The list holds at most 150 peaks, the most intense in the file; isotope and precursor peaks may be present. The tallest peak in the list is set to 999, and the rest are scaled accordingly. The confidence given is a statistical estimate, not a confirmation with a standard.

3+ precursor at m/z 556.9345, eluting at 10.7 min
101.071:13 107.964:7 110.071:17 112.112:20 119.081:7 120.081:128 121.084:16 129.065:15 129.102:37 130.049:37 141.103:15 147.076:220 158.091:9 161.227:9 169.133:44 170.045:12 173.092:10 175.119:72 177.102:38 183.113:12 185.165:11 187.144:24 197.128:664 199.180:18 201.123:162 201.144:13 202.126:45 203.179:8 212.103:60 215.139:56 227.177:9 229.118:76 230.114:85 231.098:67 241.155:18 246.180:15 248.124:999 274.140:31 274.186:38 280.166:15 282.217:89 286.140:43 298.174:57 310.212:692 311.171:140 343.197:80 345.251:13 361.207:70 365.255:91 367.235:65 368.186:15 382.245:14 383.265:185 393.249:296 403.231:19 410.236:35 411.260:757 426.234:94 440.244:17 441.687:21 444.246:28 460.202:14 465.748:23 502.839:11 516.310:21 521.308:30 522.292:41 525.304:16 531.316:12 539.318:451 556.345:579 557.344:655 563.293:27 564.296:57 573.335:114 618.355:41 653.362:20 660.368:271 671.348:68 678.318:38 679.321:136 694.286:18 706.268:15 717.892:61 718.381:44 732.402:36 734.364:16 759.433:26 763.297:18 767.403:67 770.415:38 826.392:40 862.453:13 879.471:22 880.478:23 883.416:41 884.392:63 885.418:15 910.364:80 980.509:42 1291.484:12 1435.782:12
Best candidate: TDKDMDGFVSGLEVR
How sure: 90%
Next best: none
Modifications: none
Chemical formula: C70H113N19O26S
Mass error: -0.5 ppm
Matched intensity: 9%
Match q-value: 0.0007
Order not shown by the fragments: T1-K3, M5-D6
Fragment ions: {"120.081": "imm. F", "121.084": "imm. F isotope", "158.091": "y1-NH3", "173.092": "b3++", "175.119": "y1", "274.186": "y2", "403.231": "y3", "460.202": "b4", "516.310": "y4", "573.335": "y5", "660.368": "y6", "706.268": "b6", "759.433": "y7", "763.297": "b7", "910.364": "b8"}

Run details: The proteins had been digested by trypsin. The peptides were measured on Orbitrap Fusion Lumos.